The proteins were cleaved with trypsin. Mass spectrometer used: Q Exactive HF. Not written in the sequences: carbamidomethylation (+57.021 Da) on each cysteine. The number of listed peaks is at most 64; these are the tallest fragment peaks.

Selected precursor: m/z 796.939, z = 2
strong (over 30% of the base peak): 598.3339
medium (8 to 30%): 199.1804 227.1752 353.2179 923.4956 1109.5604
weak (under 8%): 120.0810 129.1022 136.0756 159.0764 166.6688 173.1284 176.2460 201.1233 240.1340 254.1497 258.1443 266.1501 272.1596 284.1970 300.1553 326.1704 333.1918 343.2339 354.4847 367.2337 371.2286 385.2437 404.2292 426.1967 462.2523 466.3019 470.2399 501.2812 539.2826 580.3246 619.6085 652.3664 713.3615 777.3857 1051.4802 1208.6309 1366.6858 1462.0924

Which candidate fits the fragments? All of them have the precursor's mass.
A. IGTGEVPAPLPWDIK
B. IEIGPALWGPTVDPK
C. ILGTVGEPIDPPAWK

Choice C, ILGTVGEPIDPPAWK. The b and y ion matches total 1 for A, 0 for B and 12 for C.

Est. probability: 0.99
Explained peaks:
333.19 → y2 +WK
404.23 → y3 +A
501.28 → y4 +P
598.33 → y5 +P
713.36 → y6 +D
923.50 → y8 +PI
462.25 → y8++
1109.56 → y10 +GE
1208.63 → y11 +V
227.18 → b2 +IL
284.20 → b3 +G
385.24 → b4 +T
129.10 → y1-H2O
367.23 → b4-H2O
466.30 → b5-H2O
652.37 → b7-H2O
199.18 → a2
159.08 → int. GT
173.13 → int. TV-CO
201.12 → int. TV
240.13 → int. GTV-H2O
254.15 → int. LGT-H2O
258.14 → int. GTV
266.15 → int. PPA
272.16 → int. LGT
326.17 → int. PID
371.23 → int. LGTV